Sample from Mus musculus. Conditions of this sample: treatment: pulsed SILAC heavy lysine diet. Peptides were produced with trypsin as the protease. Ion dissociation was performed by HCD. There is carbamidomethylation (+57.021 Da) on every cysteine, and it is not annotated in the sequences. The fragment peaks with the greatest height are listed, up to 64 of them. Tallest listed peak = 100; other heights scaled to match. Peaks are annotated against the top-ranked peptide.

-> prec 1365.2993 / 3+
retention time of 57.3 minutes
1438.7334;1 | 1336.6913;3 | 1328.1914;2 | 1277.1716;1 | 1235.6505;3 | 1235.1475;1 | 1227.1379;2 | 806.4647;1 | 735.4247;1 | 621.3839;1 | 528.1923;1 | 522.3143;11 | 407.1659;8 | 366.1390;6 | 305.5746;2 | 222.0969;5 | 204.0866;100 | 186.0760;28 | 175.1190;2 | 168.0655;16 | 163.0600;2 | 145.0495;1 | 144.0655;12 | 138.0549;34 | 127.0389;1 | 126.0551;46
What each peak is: 175.1190 is y1 +R; 522.3143 is y4 +PHL; 621.3839 is y5 +V; 735.4247 is y6 +N; 806.4647 is y7 +A; 138.0549 is ox HexNAc fragment; 144.0655 is ox HexNAc fragment; 168.0655 is ox HexNAc-2H2O; 186.0760 is ox HexNAc-H2O; 204.0866 is ox HexNAc; 366.1390 is ox HexHexNAc; 528.1923 is ox Hex2HexNAc; 1235.1475 is Y0²⁺; 1336.6913 is Y1²⁺; 1235.6505 is Y0²⁺ isotope
Rank 1: LGLSFNSITVMEN[Glycan:HexNAc4Hex5]GSLANVPHLR via the M+2 peak (90%)
Mods: an N-glycan of composition HexNAc4Hex5 on N13 | Formula: C170H279N35O78S | Backbone bonds with an ion: 5 of 22 | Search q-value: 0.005 | Taxon: Mus musculus